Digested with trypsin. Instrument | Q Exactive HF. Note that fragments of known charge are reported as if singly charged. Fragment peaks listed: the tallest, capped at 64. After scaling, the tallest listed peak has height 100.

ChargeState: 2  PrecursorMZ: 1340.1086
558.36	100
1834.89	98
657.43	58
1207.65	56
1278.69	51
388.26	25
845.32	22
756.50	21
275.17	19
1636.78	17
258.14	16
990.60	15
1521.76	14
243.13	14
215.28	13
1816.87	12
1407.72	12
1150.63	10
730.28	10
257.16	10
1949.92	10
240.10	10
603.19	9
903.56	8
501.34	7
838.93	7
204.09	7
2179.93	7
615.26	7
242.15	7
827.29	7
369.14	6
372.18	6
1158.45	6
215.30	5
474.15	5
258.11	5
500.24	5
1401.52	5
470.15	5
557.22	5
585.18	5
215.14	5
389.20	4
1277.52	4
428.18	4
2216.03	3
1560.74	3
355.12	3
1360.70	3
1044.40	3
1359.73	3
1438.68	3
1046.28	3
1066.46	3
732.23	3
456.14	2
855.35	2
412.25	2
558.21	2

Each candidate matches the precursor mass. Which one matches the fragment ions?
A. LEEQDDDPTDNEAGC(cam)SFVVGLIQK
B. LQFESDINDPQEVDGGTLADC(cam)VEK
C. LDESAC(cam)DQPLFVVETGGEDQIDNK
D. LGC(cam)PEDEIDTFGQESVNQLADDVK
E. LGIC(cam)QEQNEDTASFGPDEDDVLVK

LEEQDDDPTDNEAGC(cam)SFVVGLIQK, listed as A. Matched fragment ions of the b and y series: 24 for A, 1 for B, 0 for C, 1 for D and 0 for E.

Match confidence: 99%
Matched peaks: a2 at 215.14, internal EQ-H2O at 240.10, internal IQ at 242.15, b2 at 243.13, y2-H2O at 257.16, internal EQ at 258.11, y2-NH3 at 258.14, y2 at 275.17, b3 at 372.18, y3 at 388.26, internal GLIQ at 412.25, internal QDDD at 474.15, b4 at 500.24, y4 at 501.34, internal PTDNE at 557.22, y5 at 558.36, b5 at 615.26, y6 at 657.43, b6 at 730.28, y7 at 756.50, b7-H2O at 827.29, b7 at 845.32, y8 at 903.56, y9 at 990.60, y10 at 1150.63, b10 at 1158.45, y11 at 1207.65, y12 at 1278.69, b12 at 1401.52, y13 at 1407.72, y14 at 1521.76, y15 at 1636.78, y17-H2O at 1816.87, y17 at 1834.89, y18 at 1949.92